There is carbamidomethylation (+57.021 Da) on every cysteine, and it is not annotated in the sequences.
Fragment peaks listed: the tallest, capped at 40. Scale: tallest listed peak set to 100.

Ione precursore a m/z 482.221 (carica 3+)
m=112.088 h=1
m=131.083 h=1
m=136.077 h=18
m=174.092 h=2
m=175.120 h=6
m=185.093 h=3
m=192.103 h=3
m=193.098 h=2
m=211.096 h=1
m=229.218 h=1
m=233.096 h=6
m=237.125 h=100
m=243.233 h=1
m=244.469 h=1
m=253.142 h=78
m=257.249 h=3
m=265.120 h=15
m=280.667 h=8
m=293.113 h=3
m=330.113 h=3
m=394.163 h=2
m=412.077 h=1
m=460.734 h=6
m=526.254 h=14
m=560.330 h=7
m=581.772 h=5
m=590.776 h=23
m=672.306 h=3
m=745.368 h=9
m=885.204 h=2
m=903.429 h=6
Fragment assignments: 175.120: y1 +R | 560.330: y4 +TRQ | 280.667: y4++ | 460.734: y8++ | 526.254: y9++ +M | 590.776: y10++ +E | 672.306: y11++ +Y | 265.120: b2 +TY | 394.163: b3 +E | 745.368: y6-NH3 | 903.429: y8-NH3 | 581.772: y10-H2O++ | 237.125: a2 | 293.113: internal-YE | 112.088: imm. R-NH3 | 136.077: imm. Y
Possible identities: {"TYEMSASDTRQR": "high"}
Modified residues: none
Chemical formula: C57H93N19O23S
Protein match: Differentially expressed in FDCP 6 homolog (DEF6, Q9H4E7)
Position in protein: 289-300
Neutral mass: 1443.641 Da
Order not fixed by the main ion series: S5-D8, T9-Q11

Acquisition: organism=Homo sapiens. Enzymatic digestion was performed using trypsin. Acquired with HCD fragmentation.